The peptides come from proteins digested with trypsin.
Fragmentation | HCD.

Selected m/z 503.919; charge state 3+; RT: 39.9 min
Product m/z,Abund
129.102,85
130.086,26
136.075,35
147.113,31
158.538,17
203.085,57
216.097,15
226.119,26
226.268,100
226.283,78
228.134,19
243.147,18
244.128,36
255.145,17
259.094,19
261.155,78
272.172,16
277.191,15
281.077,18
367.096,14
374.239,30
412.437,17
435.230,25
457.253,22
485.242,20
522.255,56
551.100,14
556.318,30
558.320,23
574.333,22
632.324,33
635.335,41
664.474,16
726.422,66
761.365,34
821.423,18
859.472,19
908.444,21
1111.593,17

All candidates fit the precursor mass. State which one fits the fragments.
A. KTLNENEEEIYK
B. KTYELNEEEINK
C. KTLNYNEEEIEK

Answer: B
Matched fragment ions of the b and y series: 1 for A, 7 for B and 1 for C.

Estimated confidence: 99%
What each peak is: 129.102 [y1-H2O+], 130.086 [y1-NH3+], 136.075 [imm. Y], 147.113 [y1+], 243.147 [y2-H2O+], 244.128 [y2-NH3+], 261.155 [y2+], 374.239 [y3+], 522.255 [b4+], 632.324 [y5+], 635.335 [b5+], 761.365 [y6+]